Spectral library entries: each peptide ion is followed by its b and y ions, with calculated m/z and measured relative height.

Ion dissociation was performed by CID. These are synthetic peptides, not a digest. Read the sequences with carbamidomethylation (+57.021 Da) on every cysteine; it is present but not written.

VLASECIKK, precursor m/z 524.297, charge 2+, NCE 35
213.160  19% <b2>,
275.208  3% <y2>,
284.197  4% <b3>,
382.702  3% <y6^2+>,
388.292  1% <y3>,
418.221  48% <y7^2+>,
474.763  40% <y8^2+>,
500.271  1% <b5>,
548.323  6% <y4>,
660.302  2% <b6>,
677.365  8% <y5>,
764.397  29% <y6>,
773.386  4% <b7>,
835.434  100% <y7>,
901.481  4% <b8>,
948.518  5% <y8>

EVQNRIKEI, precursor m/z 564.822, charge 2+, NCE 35
229.118  2% <b2>,
261.145  3% <y2>,
389.239  13% <y3>,
434.754  7% <b7^2+>,
450.767  17% <y7^2+>,
499.275  100% <b8^2+>,
500.301  15% <y8^2+>,
502.324  7% <y4>,
627.321  10% <b5>,
658.425  2% <y5>,
740.405  23% <b6>,
772.468  10% <y6>,
868.500  38% <b7>,
900.526  12% <y7>

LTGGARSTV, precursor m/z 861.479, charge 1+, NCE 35
329.182  3% <b4>,
400.219  15% <b5>,
462.267  9% <y4>,
533.304  2% <y5>,
556.320  100% <b6>,
590.326  14% <y6>,
643.352  43% <b7>,
647.347  31% <y7>,
744.400  65% <b8>,
748.395  8% <y8>

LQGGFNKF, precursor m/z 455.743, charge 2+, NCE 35
166.086  14% <y1>,
242.150  35% <b2>,
294.181  4% <y2>,
299.171  3% <b3>,
356.193  3% <b4>,
373.203  9% <b7^2+>,
399.201  8% <y7^2+>,
408.224  3% <y3>,
503.261  2% <b5>,
555.293  4% <y4>,
612.314  5% <y5>,
617.304  4% <b6>,
669.336  100% <y6>,
745.399  14% <b7>,
797.394  3% <y7>